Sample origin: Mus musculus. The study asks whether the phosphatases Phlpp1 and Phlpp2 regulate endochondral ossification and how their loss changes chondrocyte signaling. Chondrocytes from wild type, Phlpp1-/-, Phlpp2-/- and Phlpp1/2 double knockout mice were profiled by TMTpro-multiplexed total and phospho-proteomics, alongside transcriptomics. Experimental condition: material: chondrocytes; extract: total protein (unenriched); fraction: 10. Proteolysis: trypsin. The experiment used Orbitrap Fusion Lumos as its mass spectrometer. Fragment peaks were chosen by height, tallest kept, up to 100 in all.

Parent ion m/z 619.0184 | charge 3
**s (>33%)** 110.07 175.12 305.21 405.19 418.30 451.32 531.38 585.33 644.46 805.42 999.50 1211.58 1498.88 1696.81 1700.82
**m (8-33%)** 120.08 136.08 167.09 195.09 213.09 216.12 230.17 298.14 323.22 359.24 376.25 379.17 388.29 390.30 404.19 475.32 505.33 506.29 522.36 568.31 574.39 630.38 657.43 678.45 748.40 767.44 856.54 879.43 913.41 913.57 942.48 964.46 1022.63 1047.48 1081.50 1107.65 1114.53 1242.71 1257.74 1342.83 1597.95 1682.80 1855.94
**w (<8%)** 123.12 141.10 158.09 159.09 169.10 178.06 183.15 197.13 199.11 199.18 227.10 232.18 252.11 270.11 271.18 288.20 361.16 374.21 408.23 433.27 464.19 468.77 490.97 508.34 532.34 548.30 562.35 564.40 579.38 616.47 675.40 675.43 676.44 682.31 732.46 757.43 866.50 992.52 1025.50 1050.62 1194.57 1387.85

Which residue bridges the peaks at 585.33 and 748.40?
The interval measures 163.07 and matches tyrosine (Y), residue mass 163.06.

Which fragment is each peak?
imm H (110.07), imm Y (136.08), y1-NH3 (158.09), internal-GH-CO (167.09), y1 (175.12), internal-GH (195.09), internal-PE-CO (199.11), internal-PD (213.09), internal-PE (227.10), internal-GHG (252.11), internal-PDG (270.11), y2-NH3 (271.18), y2 (288.20), internal-PEA (298.14), whole tag (305.21), y3 (359.24), a1 (390.30), b1 (418.30), internal-PDGHG (464.19), b2 (531.38), y5-NH3 (568.31), y5 (585.33), a3 (616.47), b3 (644.46), y6 (748.40), y7 (805.42), b5 (856.54), b6 (913.57), y8 (942.48), y9 (999.50), a7 (1022.63), b7 (1050.62), b8 (1107.65), y10 (1114.53), y11 (1211.58)

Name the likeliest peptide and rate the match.
[TMTpro]-LLLPDGHGYPEALR (almost certain, 99%)

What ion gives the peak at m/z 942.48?
Identity of m/z 942.48: y8 - the last 8 residues (HGYPEALR), charge 1+.

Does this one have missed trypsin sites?
No.